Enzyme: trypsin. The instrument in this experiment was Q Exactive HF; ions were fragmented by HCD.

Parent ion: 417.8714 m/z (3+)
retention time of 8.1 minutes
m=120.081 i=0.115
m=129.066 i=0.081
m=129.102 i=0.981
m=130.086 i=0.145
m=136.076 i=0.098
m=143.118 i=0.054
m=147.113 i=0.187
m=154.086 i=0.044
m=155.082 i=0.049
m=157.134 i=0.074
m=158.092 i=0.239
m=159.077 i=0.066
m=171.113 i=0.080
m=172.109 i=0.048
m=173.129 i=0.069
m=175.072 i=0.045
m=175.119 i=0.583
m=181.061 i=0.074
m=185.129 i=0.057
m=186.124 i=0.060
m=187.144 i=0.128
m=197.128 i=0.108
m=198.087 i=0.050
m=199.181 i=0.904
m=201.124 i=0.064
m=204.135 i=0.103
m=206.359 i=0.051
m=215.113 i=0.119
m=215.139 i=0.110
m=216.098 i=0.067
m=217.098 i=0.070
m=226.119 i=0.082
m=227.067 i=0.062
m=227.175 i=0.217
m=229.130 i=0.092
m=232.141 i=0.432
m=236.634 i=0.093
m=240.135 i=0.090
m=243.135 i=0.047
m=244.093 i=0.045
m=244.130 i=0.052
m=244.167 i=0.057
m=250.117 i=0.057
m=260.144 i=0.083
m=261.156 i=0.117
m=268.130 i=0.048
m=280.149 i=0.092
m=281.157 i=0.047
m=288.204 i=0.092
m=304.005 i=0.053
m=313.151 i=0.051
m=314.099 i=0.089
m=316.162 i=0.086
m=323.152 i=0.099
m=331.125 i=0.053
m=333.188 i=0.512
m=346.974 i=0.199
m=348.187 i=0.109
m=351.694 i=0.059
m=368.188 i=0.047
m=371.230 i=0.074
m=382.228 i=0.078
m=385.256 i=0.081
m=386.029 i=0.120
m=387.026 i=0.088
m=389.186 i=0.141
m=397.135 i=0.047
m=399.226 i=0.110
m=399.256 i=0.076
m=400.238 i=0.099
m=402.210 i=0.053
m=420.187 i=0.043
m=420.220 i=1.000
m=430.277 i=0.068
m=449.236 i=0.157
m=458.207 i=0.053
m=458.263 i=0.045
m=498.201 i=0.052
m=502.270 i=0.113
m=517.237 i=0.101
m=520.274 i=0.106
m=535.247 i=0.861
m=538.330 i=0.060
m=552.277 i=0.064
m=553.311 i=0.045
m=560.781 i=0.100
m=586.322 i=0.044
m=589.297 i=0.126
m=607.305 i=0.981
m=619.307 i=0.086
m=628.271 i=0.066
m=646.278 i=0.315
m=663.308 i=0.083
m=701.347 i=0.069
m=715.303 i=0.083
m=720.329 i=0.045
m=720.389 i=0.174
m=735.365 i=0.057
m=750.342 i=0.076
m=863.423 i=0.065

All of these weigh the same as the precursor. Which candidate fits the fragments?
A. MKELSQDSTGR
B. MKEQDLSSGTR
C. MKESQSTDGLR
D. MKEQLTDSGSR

A: MKELSQDSTGR. Compare the matched b and y ions: 14 for A, 10 for B, 7 for C and 8 for D.

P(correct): 0.99
Assigned peaks:
420.22 y4
535.25 y5
175.12 y1
333.19 y3
232.14 y2
646.28 y6-NH3
158.09 y1-NH3
389.19 b3
589.30 b5
215.11 y2-NH3
502.27 b4
517.24 y5-H2O
560.78 y10^2
323.15 y6-H2O^2
316.16 y3-NH3
260.14 b2
663.31 y6
750.34 y7
371.23 KEL internal
863.42 y8
402.21 y4-H2O
331.13 SQD internal
268.13 y5^2
458.26 KELS internal
Likely co-fragmented peptide: LLSATSNK, 2+, precursor 417.24. Ions: y1 147.11, b2 227.18, y2 261.16, y3 348.19, y4 449.24, y5 520.27, y6 607.31, y7 720.39